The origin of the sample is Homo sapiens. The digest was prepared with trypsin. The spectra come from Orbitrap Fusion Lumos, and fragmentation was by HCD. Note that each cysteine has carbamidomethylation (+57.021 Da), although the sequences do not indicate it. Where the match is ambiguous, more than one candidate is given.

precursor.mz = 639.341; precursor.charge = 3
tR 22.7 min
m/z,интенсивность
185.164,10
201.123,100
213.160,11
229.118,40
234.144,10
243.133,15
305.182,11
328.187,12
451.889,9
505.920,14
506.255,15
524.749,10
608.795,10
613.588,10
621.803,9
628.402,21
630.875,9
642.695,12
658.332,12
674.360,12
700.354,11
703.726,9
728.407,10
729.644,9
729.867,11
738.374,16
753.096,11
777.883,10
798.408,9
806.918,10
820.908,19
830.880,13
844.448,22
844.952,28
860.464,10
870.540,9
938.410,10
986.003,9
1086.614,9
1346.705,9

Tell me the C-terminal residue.
Lysine, written K.

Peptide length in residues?
It has 16 residues.

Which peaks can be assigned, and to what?
ion	m/z
int IV-CO	185.16
a(2)	201.12
int IV	213.16
b(2)	229.12
y(2)	234.14
int IE	243.13
y(3)	305.18
b(3)	328.19
y(6)	628.40
y(12)-NH3 2+	729.87
y(12) 2+	738.37
y(14) 2+	844.45
y(14) 2+ iso1	844.95
y(7)	870.54
y(9)	1086.61
y(11)	1346.71

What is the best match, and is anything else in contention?
DIVIEMEDTK(+114.04)PLLASK
Confidence in the match: 99%

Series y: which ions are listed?
y2, y3, y6, y7, y9, y11, y12 and y14.

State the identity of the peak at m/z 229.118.
Ion: b(2). m/z: 229.118. Corresponds to the first 2 residues (DI), charge 1+.

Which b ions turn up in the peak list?
b2 and b3.

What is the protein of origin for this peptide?
Myoferlin (MYOF, Q9NZM1), residues 1427 to 1442.